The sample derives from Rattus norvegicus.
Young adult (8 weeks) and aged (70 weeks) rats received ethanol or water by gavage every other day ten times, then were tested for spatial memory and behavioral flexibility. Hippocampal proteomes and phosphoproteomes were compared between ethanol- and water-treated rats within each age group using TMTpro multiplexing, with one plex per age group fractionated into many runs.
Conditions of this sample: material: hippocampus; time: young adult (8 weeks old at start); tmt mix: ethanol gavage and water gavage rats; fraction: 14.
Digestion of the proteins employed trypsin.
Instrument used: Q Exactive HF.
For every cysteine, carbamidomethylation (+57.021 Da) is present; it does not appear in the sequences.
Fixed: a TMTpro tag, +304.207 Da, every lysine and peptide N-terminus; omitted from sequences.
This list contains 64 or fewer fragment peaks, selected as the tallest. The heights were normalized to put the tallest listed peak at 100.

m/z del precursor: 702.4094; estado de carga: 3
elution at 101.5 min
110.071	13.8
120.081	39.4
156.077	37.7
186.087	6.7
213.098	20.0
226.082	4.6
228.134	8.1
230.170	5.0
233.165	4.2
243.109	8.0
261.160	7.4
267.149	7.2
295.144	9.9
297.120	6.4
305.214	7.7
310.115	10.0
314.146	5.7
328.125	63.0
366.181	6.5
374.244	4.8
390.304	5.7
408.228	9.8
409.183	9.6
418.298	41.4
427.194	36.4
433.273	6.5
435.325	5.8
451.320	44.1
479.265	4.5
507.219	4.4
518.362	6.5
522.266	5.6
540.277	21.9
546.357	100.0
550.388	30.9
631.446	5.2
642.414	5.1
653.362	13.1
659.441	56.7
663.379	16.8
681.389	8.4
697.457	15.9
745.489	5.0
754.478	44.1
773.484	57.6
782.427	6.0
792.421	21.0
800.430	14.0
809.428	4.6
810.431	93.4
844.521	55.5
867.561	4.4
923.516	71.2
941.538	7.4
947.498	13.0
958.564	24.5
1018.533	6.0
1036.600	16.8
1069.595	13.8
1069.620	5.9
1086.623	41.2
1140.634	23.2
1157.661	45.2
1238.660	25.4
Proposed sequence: QFTELLSDIGFVK
How sure: secure, 99%
Molecular formula: C86[13C]14H159N17[15N]4O27
Intensity explained: 34%
Cleavages seen: 10 of 12
Source protein: RNA helicase (Dhx57, A0A0G2JZH9)
Protein positions: 1265-1277
Taxon: Rattus norvegicus
Precursor neutral mass: 2104.206 Da
Labelled peaks: Imm-F 120.081; intact tag 305.214; b1 433.273; y1 451.320; y2 550.388; b3-H2O 663.379; b3 681.389; y3 697.457; y4 754.478; b4-H2O 792.421; b4 810.431; y5 867.561; b5 923.516; b6 1036.600; y7 1069.620; b8 1238.660